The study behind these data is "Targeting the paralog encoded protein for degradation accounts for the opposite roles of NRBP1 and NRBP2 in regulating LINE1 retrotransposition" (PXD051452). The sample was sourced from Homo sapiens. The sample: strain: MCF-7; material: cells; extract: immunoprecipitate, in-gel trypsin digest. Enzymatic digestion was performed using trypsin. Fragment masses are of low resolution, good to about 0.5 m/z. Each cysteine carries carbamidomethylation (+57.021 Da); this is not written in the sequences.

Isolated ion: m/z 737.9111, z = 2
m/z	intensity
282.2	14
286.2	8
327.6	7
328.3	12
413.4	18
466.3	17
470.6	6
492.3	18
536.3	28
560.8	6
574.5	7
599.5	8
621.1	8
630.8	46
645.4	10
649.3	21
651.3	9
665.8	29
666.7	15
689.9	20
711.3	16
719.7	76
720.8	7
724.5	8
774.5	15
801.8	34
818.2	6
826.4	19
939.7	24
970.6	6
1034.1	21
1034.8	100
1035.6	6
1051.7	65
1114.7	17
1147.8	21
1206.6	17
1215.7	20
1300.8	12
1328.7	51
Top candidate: VDLLNQE[Methyl]IEFLK
Confidence: fairly high
Formula: C68H111N15O21 | Calculated mass: 1473.8079 Da | Precursor mass error: -0.2 ppm | Explained intensity: 47% | Backbone bonds with an ion: 7 of 11 | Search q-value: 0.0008 | Source protein: Keratin, type II cytoskeletal 2 epidermal (KRT2, P35908) | Residues: 303-314 | Protein's organism: Homo sapiens | Precursor neutral mass: 1473.808 Da | Order taken from the database: V1-D2, N5-E7, E9-F10
Ion assignments: 328.3 is b3 | 413.4 is a4 | 536.3 is y4 | 574.5 is y9^2 | 630.8 is y10^2 | 649.3 is y5 | 774.5 is y6-H2O | 826.4 is b7 | 939.7 is b8 | 1034.8 is y8 | 1035.6 is y8 isotope | 1147.8 is y9 | 1215.7 is b10 | 1300.8 is a11 | 1328.7 is b11